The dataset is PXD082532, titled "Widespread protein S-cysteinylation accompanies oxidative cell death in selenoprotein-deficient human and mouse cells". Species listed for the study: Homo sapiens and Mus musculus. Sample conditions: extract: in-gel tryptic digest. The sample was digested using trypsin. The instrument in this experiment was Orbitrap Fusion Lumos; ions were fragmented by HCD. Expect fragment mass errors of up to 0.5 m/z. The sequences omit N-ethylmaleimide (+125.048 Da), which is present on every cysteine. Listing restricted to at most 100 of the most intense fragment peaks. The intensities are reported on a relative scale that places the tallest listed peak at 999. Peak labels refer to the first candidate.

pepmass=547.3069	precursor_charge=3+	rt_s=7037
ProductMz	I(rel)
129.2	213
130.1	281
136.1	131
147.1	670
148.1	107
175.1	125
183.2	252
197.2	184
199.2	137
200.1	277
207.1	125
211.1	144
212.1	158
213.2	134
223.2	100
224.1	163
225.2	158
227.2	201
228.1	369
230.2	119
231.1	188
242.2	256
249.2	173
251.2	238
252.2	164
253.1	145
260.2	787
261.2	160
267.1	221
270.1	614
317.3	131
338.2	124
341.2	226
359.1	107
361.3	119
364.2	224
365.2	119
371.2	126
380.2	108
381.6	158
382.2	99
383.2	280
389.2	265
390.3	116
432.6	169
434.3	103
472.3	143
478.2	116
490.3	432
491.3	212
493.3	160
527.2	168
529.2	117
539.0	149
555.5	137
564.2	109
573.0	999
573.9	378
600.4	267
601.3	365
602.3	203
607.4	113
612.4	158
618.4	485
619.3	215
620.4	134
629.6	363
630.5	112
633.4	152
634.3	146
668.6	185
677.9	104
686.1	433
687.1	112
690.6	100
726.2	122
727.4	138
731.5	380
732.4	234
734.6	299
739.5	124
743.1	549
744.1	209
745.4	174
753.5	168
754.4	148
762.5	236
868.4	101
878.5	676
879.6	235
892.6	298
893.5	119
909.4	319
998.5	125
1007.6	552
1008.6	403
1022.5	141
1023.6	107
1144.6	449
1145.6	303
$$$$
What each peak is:
y(1) +K: 147.1
y(2) +I: 260.2
y(3) +E: 389.2
y(4) +T: 490.3
y(5) +Q: 618.4
y(6) +L: 731.5
y(7) +F: 878.5
y(8) +E: 1007.6
y(9) +H: 1144.6
y(9)++: 573.0
y(10)++ +L: 629.6
y(11)++ +L: 686.1
y(12)++ +N: 743.1
b(2) +[Acetyl]-LN: 270.1
b(3) +L: 383.2
b(5) +LH: 633.4
b(5)++: 317.3
b(6) +E: 762.5
b(7) +F: 909.4
b(8) +L: 1022.5
y(1)-NH3: 130.1
y(3)-H2O: 371.2
y(4)-H2O: 472.3
y(5)-H2O: 600.4
y(5)-NH3: 601.3
a(2) or y(2)-H2O: 242.2
y(5) M+1: 619.3
y(6) M+1: 732.4
y(7) M+1: 879.6
y(8) M+1: 1008.6
b(8) M+1: 1023.6
y(9) M+1: 1145.6
Putative peptide: [Acetyl]-LNLLHEFLQTEIK
Conf.: very weak
Other possibilities: none
Neutral mass: 1638.899 Da